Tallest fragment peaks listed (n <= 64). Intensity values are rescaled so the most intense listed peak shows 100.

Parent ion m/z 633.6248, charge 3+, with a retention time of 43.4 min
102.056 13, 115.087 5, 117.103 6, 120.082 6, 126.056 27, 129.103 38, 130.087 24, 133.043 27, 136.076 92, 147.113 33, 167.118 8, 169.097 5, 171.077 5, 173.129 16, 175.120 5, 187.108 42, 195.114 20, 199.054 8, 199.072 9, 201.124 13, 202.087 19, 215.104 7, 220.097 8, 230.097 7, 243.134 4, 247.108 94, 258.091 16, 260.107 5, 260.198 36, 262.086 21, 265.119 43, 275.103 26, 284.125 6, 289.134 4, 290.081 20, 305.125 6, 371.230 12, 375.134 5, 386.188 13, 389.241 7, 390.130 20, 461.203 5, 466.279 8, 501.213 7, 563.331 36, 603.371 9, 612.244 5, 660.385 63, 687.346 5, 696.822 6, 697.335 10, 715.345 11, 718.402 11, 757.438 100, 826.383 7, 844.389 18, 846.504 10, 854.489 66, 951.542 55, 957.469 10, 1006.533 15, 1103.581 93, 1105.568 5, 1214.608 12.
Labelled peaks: y9 at 1103.581; Y immonium at 136.076; a2 at 265.119; y1-H2O at 129.103; y2 at 260.198; y1 at 147.113; C(cam) immonium at 133.043; b2-H2O at 275.103; y1-NH3 at 130.087; b3-H2O at 390.130; y8 at 1006.533; internal-PC(+57.02)K at 386.188; a1 at 102.056; y3-H2O at 371.230; y10-H2O at 1214.608; internal-PC(+57.02)KDTI at 715.345; y6 at 718.402; y7 at 846.504; y5 at 603.371; internal-PC(+57.02)KD at 501.213; y3 at 389.241; internal-DVC(+57.02) at 375.134
Best candidate: EYDVC(+57.02)EPC(+57.02)KDTIELK
Probability: 99%
Competing matches: none in contention
PTMs: carbamidomethylation on C5 and carbamidomethylation on C8
Molecular formula: C80H127N19O30S2
Theoretical neutral mass: 1897.8438 Da
Explained intensity: 41%
Bonds covered: 8 of 14
Source protein: Uncharacterized protein (HMPREF9195_00012, A0AA87NU35)
Location: 27-41
Measured neutral mass: 1897.853 Da
Residues whose order the peaks leave open: E1-E6, T11-I12

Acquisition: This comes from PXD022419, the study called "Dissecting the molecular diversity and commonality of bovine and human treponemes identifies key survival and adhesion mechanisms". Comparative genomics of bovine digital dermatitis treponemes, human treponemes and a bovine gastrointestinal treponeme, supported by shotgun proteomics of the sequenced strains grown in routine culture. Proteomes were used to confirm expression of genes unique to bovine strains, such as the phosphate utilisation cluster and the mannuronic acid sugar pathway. Recorded for this sample: organism: Treponema sp. T19; material: cell pellet. The proteins were cleaved with trypsin. For these measurements the instrument was Q Exactive.